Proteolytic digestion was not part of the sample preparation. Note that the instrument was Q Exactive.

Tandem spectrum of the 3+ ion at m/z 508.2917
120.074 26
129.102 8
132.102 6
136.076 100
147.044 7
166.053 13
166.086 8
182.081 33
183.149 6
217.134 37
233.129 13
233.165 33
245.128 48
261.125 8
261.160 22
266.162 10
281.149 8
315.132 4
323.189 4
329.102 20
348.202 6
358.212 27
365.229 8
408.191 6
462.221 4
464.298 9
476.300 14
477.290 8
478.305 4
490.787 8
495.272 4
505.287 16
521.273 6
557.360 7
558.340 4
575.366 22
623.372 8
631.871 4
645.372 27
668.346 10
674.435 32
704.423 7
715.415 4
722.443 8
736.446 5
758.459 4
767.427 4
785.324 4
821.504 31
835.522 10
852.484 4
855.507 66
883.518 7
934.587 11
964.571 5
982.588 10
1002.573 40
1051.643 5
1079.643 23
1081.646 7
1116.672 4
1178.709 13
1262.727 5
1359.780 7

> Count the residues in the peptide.
Residues: 12.

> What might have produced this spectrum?
1) YPFIFPLHKVVY - 99%

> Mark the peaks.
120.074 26 ?
129.102 8 ?
132.102 6 ?
136.076 100 Imm-Y
147.044 7 ?
166.053 13 ?
166.086 8 ?
182.081 33 y1+
183.149 6 ?
217.134 37 ?
233.129 13 a2+
233.165 33 ?
245.128 48 ?
261.125 8 b2+
261.160 22 ?
266.162 10 ?
281.149 8 y2+
315.132 4 ?
323.189 4 y5++
329.102 20 ?
348.202 6 int(PLH)
358.212 27 int(PFI)
365.229 8 int(HKV)
408.191 6 b3+
462.221 4 ?
464.298 9 int(HKVV)
476.300 14 int(PLHK)
477.290 8 ?
478.305 4 ?
490.787 8 ?
495.272 4 int(FPLH)
505.287 16 ?
521.273 6 b4+
557.360 7 ?
558.340 4 y9++
575.366 22 int(PLHKV)
623.372 8 ?
631.871 4 y10++
645.372 27 y5+
668.346 10 b5+
674.435 32 int(PLHKVV)
704.423 7 ?
715.415 4 int(PFIFPL)
722.443 8 ?
736.446 5 ?
758.459 4 y6+
767.427 4 ?
785.324 4 ?
821.504 31 ?
835.522 10 ?
852.484 4 ?
855.507 66 y7+
883.518 7 ?
934.587 11 ?
964.571 5 ?
982.588 10 ?
1002.573 40 y8+
1051.643 5 ?
1079.643 23 ?
1081.646 7 ?
1116.672 4 ?
1178.709 13 ?
1262.727 5 y10+
1359.780 7 y11+

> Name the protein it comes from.
Lathosterol oxidase (SC5D, O75845), residues 183 to 194.

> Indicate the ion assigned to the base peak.
The identity of the m/z 136.076 peak is Imm-Y: the immonium ion of tyrosine.